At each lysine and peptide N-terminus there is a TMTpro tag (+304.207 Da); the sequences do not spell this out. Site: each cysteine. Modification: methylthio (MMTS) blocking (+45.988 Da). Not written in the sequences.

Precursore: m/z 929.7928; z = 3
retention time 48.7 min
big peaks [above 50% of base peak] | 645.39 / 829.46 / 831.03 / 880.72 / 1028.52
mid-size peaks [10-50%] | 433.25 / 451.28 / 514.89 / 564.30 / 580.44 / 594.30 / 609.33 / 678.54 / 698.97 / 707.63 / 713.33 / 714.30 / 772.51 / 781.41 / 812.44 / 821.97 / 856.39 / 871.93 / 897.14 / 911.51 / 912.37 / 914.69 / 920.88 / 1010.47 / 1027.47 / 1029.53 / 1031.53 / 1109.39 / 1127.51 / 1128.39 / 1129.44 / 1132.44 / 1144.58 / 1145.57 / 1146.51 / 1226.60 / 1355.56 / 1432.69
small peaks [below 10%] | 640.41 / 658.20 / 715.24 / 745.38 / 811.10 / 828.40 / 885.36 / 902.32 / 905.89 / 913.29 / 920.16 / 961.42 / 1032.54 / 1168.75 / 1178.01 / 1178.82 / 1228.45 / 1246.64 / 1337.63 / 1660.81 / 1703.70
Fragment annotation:
451.28,y1+ +K
580.44,y2+ +E
856.39,y4+ +M[Oxidation]E
1028.52,y6+ +N[Deamidated]G
514.89,y6++
1127.51,y7+ +V
564.30,y7++
1226.60,y8+ +V
1355.56,y9+ +E
678.54,y9++
828.40,y12++ +NSV
1129.44,y18++
1178.01,y19++ +P
433.25,b1+ +Q
745.38,b4+ +PSQ
1132.44,b8+
1246.64,b9+ +N
1432.69,b11+ +SV
781.41,b12++ +E
1660.81,b13+ +V
831.03,b13++
880.72,b14++ +V
1010.47,y6-H2O+
1337.63,y9-H2O+
772.51,b12-H2O++
821.97,b13-H2O++
1029.53,y6+ M+1
1128.39,y7+ M+1
Peptide: QPSQNDSANSVEVVN[Deamidated]GM[Oxidation]EEK
How sure: 0.95
Other possibilities: n/a
Chemical formula: C102[13C]14H189N27[15N]4O45S
Precursor mass error: +1.4 ppm
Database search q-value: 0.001
Protein match: Autophagy-related protein 2 homolog B (ATG2B, Q96BY7)
Residues: 1773-1792
Protein's organism: Homo sapiens
Stretches of unproven order: S3-Q4, N5-A8, S10-V11, N15-G16, M17-E18

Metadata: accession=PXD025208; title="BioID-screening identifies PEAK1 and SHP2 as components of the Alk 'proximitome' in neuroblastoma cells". The sample is from Homo sapiens. Recorded for this sample: strain: neuroblastoma cell line expressing inducible ALK-BirA*; material: cells; extract: streptavidin pull-down of biotinylated proteins. Protease for the digest: trypsin. Fragmentation by CID; spectra measured on Orbitrap Fusion Lumos. Fragment m/z values are accurate only to about 0.5.